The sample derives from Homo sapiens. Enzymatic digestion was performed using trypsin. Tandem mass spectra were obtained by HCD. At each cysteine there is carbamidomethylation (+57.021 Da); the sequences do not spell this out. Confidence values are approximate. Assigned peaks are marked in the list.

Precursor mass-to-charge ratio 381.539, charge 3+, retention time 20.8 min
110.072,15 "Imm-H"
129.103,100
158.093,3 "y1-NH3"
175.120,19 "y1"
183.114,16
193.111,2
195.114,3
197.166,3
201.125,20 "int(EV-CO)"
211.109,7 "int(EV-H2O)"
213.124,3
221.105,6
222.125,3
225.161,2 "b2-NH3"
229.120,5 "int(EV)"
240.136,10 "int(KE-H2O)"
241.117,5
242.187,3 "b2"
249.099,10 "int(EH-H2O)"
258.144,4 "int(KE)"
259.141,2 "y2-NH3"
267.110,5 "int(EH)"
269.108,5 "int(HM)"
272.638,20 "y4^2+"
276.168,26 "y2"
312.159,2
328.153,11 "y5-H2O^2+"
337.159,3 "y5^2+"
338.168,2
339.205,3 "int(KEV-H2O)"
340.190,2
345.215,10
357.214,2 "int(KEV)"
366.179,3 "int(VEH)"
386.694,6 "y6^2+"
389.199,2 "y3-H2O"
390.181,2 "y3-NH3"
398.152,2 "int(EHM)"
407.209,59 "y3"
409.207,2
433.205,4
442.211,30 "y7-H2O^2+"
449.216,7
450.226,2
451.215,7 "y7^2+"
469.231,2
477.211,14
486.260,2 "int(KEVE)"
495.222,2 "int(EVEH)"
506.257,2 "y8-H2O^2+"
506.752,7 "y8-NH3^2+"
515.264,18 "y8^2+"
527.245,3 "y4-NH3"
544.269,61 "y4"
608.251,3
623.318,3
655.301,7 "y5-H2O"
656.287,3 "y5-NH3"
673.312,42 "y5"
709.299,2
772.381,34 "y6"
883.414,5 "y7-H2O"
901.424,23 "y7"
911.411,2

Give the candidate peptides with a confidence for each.
IKEVEHMTR
Est. probability: 99%